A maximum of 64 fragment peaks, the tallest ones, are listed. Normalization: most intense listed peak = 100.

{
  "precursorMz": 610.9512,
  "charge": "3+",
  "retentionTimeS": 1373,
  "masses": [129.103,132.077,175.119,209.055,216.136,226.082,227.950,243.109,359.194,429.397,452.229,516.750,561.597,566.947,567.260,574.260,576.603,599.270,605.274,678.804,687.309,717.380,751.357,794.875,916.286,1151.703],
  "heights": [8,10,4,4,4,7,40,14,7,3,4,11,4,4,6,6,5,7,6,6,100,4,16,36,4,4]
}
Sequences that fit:
* NQSKPEDEADEWARR, very high
Mods: none | Calculated mass: 1829.8293 Da | Error: +1.4 ppm | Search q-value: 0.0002 | Observed mass: 1829.832 Da | Order taken from the database: N1-Q2, P5-E6, A9-D10, E11-R14
Explained peaks: 687.309 y11++, 794.875 y13++, 751.357 y12++, 243.109 b2+, 516.750 y8++, 359.194 y5++, 226.082 b2-NH3+, 574.260 y9++, 605.274 prec-NH3+++, 175.119 y1+, 452.229 y7++, 717.380 y5+, 216.136 int SK

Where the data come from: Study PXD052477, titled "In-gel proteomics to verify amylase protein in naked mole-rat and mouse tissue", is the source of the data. Species listed for the study: Mus musculus and Heterocephalus glaber. The sample: extract: in-gel tryptic digest. Enzyme used for proteolysis: trypsin. The measurements used Orbitrap Exploris 480 as the mass spectrometer and HCD for fragmentation.